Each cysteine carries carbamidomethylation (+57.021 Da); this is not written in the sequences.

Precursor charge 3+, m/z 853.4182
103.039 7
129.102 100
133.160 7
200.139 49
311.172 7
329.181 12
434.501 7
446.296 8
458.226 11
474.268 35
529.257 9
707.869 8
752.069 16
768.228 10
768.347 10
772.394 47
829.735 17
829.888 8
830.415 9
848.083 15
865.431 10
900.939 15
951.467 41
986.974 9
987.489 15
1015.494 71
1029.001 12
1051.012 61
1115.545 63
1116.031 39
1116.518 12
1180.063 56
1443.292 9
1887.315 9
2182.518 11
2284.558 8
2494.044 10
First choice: AKEEAGATAADEGRGQAVKEDTTPR
Posterior probability: 0.90
Modifications: none | Chemical formula: C103H172N34O42 | Calculated mass: 2557.2368 Da | Precursor error: -1.6 ppm | Cleavages seen: 12 of 24 | Organism: Homo sapiens | Order not fixed by the main ion series: A10-D11, G13-D21, T22-R25
Peak assignments: y4 = 474.268, y13^2 = 707.869, y14^2 = 772.394, y16^2 = 865.431, y17^2 = 900.939, y18^2 = 951.467, y19^2 = 986.974, y20^2 = 1015.494, y21^2 = 1051.012, y22^2 = 1115.545, y23^2 = 1180.063, y24^3 = 829.735, b2 = 200.139, b3 = 329.181, b4 = 458.226, b5 = 529.257, b3-H2O = 311.172

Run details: Derived from Homo sapiens. Recorded for this sample: material: ejaculated spermatozoa. Protease: trypsin. Fragmentation method: HCD.